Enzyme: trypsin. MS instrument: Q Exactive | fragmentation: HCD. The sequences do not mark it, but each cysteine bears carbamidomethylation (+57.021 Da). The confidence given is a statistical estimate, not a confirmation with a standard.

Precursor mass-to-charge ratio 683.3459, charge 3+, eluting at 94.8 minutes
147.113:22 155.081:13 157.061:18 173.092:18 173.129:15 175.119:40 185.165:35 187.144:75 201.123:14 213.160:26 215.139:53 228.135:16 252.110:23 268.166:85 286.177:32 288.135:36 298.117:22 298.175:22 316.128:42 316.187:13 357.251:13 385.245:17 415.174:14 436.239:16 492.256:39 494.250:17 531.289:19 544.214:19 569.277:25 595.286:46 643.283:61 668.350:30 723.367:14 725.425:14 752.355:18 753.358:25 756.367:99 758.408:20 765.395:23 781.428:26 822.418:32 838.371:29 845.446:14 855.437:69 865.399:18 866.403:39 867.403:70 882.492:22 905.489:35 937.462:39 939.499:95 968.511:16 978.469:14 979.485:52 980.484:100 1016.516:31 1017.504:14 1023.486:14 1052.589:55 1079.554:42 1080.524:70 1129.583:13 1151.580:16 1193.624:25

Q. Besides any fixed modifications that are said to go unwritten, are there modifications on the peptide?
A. Yes. To report: oxidation on M17.

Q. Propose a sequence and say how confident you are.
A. NHYEVLVLGGGSGGITM[Oxidation]ATR
Chance of being right: 0.99
Lower-ranked matches: none

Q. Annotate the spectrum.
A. y1 = 175.119, y5 = 595.286, y7 = 765.395, y8 = 822.418, y11 = 1023.486, y12 = 1080.524, b2 = 252.110, b3 = 415.174, b4 = 544.214, b5 = 643.283, b6 = 756.367, b7 = 855.437, b8 = 968.511, b19²⁺ = 937.462, y5-CH4SO = 531.289, y9-CH4SO = 845.446, y12-CH4SO = 1016.516, LGG internal = 228.135
Likely also present: ATLVLNCVGPYR [z=2] - b2 = 173.092, b3 = 286.177, b4 = 385.245, y4 = 492.256, y7 = 865.399